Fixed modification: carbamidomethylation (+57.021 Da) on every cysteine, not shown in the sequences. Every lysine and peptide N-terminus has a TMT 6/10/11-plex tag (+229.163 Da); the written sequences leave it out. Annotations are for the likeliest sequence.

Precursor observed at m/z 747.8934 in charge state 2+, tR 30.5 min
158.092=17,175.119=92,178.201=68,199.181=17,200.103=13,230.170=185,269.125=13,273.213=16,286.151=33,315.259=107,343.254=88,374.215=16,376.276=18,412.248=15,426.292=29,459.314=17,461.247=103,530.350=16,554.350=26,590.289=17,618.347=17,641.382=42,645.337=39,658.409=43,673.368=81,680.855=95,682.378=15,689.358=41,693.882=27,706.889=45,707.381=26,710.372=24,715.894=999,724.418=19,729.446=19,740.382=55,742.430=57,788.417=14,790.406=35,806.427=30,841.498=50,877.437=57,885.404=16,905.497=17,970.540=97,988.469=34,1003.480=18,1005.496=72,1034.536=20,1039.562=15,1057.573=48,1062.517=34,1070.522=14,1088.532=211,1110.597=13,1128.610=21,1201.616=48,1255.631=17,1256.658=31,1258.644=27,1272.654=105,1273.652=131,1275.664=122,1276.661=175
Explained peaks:
158.092,y1-NH3
175.119,y1
230.170,tag ion
286.151,y2-NH3
315.259,a1
343.254,b1
374.215,y3
426.292,b2-CH4SO
461.247,y4
554.350,b3-CH4SO
590.289,y5
618.347,b3
641.382,b4-CH4SO
689.358,y6
715.894,p-CH4SO²⁺
742.430,b5-CH4SO
788.417,b5-H2O
790.406,y7
806.427,b5
841.498,b6-CH4SO
877.437,y8
905.497,b6
970.540,b7-CH4SO
988.469,y9-NH3
1005.496,y9
1034.536,b7
1057.573,b8-CH4SO
1088.532,y10-CH4SO
1128.610,b9-CH4SO
First choice: LM[+15.9949]QSTVESAQR (confidence 99%)
Modified residues: oxidation on M2
Formula: C58[13C]4H108N17[15N]O22S
Precursor error: +0.8 ppm
Matched intensity: 64%
Backbone bonds with an ion: 9 of 10
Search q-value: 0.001
Source protein: C-1-tetrahydrofolate synthase, cytoplasmic (Mthfd1, Q922D8)
Peptide ends: one end was not made by the enzyme
Residues whose order the peaks leave open: A9-Q10

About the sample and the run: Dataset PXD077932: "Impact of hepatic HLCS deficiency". Sampled organism(s): Mus musculus. Sample conditions: run type: fraction series; material: liver; genotype: Hlcs floxed; time: 24 h fasted; tmt mix: eGFP-injected control and iCre-injected Hlcs liver knockout; fraction: 19. For digestion, trypsin was used. Instrument used: Orbitrap Fusion Lumos. Fragmentation used: HCD.